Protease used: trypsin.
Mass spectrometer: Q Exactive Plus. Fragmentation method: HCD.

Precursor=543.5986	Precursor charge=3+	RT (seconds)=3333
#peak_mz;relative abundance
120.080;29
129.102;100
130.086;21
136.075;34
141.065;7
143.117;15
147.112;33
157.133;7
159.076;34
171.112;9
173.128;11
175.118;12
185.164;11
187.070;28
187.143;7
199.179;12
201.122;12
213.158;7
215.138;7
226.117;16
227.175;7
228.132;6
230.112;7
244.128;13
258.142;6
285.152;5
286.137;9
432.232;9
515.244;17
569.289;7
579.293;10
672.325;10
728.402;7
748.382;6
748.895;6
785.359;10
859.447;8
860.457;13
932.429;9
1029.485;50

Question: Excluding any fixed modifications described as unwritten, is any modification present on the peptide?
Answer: No reportable modification.

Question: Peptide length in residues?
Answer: Residues: 14.

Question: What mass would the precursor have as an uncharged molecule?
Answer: A neutral mass of 1627.774 Da follows from (m/z − 1.00728) × 3.

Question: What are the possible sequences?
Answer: DAVADKPFSEHWAR
Confidence: 0.99
Other candidates: none

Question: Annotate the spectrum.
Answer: y(1) +R 175.118; y(3) +WA 432.232; y(4) +H 569.289; y(4)(2+) 285.152; y(6) +SE 785.359; y(7) +F 932.429; y(8) +P 1029.485; y(8)(2+) 515.244; y(9)(2+) +K 579.293; y(11)(2+) +AD 672.325; b(2) +DA 187.070; b(3) +V 286.137; a(2) 159.076; a(3) 258.142; internal AV-CO 143.117; internal AV 171.112; internal DK 244.128; immonium F 120.080

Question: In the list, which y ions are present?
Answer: y1, y3, y4, y6, y7, y8, y9 and y11.

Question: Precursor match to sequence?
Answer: By calculation the m/z is 543.5987, which means an error of -0.2 ppm.

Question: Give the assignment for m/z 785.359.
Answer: mz=785.359; ion=y(6); description=the last 6 residues (SEHWAR), charge 1+

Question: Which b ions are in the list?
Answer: b2 and b3.